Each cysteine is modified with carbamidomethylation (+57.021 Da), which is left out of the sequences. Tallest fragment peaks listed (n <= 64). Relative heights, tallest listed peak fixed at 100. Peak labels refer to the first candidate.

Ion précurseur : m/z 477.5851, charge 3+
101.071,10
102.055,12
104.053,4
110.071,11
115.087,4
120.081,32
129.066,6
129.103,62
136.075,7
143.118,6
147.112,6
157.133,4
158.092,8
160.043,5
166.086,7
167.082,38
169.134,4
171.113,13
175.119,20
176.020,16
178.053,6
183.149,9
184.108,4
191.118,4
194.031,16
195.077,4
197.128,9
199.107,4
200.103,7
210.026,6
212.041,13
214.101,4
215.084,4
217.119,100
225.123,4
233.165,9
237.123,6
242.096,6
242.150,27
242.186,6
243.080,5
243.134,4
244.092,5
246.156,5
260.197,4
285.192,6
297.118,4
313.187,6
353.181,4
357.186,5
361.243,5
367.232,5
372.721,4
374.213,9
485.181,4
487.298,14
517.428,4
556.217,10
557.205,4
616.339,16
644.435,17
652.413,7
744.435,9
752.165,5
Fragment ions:
175.119,y1
246.156,y2
374.213,y3
487.298,y4
616.339,y5
744.435,y6
372.721,y6^2
158.092,y1-17
357.186,y3-17
242.096,b2-18
243.080,b2-17
485.181,b4-18
556.217,b5-18
557.205,b5-17
101.071,a1
102.055,imm(E)
104.053,imm(M)
Top hit: QMENALKELQAR (99%)
Mods: none; Molecular formula: C59H103N19O20S; Precursor mass error: -0.9 ppm; Intensity explained: 21%; Neutral mass: 1429.733 Da; Order not fixed by the main ion series: Q1-L6

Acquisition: The material is from Macrostomum lignano. Protein cleavage by trypsin. The measurements used Q Exactive as the mass spectrometer and HCD for fragmentation.